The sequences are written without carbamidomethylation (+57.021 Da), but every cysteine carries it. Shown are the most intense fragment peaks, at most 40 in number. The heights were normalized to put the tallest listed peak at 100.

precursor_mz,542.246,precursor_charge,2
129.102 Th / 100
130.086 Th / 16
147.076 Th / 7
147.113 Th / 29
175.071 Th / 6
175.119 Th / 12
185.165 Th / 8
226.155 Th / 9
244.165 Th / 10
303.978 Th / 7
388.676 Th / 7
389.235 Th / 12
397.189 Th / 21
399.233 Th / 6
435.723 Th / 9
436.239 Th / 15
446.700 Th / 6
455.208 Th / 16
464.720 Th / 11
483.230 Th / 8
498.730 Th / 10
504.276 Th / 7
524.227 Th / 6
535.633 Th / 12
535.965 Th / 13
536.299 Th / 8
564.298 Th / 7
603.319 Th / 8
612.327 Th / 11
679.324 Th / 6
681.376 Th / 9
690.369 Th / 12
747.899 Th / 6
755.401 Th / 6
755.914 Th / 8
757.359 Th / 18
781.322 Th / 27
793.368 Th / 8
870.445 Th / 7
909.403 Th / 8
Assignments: y1 (147.113), y6 (781.322), y7 (909.403), y7++ (455.208), y8++ (498.730), b2 (175.071), y1-H2O (129.102), y1-NH3 (130.086), y7-NH3++ (446.700), a2 (147.076)
Ranked matches:
1. SSKDECMVK	99%
PTMs: only the fixed ones
Elemental formula: C42H74N12O17S2
Explained intensity: 44%
Bond coverage: 4 of 8
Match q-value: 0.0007
Protein match: Serotransferrin (TF, Q29443)
Protein positions: 357-365
Termini: one end was not made by the enzyme

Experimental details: The material is from Homo sapiens. The sample: strain: RD cell line; EV-A71 strain H; material: cells; medium: DMEM with 2% FBS; treatment: EV-A71 infection + Pien Tze Huang; dose: 20 µg/mL Pien Tze Huang; MOI 0.01; time: 24 h. Proteolytic enzyme: trypsin. Acquired on Q Exactive HF with HCD.